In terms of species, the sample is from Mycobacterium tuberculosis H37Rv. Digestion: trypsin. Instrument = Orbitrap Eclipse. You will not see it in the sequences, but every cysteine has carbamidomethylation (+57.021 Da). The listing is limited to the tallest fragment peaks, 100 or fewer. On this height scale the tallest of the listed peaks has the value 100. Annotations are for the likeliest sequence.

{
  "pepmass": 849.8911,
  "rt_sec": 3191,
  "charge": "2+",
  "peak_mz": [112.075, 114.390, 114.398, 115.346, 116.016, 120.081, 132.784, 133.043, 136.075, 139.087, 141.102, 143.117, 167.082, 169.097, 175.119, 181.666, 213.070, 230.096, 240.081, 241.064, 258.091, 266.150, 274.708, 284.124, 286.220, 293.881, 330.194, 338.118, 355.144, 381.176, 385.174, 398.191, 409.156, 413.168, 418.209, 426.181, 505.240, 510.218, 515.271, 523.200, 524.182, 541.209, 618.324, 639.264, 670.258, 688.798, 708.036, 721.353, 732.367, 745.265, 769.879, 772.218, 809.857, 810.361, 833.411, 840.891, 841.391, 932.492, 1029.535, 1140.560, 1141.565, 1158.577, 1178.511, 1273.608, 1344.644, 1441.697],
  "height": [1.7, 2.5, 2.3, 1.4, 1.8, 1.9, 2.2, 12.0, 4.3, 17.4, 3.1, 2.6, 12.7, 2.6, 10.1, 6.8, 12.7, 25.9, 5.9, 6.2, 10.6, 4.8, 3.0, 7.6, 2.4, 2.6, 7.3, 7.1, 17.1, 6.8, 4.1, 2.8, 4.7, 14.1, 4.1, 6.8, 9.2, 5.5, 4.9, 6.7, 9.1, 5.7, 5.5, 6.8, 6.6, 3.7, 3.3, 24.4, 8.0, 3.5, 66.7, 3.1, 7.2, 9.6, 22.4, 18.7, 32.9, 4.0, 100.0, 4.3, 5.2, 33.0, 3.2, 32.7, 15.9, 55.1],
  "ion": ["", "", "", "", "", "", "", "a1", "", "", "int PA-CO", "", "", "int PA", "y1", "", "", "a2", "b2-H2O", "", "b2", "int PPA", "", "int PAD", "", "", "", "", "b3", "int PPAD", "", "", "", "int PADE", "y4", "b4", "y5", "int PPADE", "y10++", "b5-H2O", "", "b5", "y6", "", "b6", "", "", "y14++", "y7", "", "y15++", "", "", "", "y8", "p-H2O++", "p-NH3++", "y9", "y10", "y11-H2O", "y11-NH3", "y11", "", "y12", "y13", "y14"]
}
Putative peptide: CPPADEPVTNLSGGER [99%]
Mods: only the fixed ones | Formula: C69H111N21O27S | Intensity explained: 79% | Bonds covered: 13 of 15 | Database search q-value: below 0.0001 | Source protein: Energy-dependent translational throttle protein EttA (ettA, P9WQK3) | Species: Mycobacterium tuberculosis | Observed mass: 1697.768 Da | Order not shown by the fragments: G13-E15